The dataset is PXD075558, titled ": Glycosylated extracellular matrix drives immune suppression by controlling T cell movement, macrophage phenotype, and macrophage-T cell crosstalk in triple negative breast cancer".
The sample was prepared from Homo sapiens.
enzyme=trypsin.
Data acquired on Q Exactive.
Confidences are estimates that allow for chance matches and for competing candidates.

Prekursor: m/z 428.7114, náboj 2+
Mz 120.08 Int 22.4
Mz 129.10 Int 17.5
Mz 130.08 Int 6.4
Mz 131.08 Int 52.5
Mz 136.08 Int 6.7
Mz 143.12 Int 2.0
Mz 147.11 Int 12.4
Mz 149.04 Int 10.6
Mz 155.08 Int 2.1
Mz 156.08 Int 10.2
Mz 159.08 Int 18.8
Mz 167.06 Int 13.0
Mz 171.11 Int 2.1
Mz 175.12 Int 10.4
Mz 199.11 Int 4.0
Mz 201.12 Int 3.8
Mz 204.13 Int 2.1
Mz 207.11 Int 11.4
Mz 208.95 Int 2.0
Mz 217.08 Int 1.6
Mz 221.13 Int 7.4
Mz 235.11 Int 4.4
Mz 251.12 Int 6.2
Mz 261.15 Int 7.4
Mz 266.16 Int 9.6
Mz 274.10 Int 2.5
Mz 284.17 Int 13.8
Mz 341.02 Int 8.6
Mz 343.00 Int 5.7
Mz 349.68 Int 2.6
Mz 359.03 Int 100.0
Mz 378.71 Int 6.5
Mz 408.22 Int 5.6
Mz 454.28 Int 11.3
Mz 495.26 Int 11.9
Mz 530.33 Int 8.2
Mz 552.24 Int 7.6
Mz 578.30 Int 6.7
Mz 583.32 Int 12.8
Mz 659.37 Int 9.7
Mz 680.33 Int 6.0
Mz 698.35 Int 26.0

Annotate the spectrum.
147.11 -> y(1) +K, 284.17 -> y(2) +H, 454.28 -> y(4) +GL, 583.32 -> y(5) +E, 698.35 -> y(6) +D, 349.68 -> y(6)(2+), 159.08 -> b(2) +SA, 274.10 -> b(3) +D, 129.10 -> y(1)-H2O, 266.16 -> y(2)-H2O, 680.33 -> y(6)-H2O, 131.08 -> a(2)

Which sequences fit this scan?
#1 SADEGLHK (very strong)

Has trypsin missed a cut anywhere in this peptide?
No.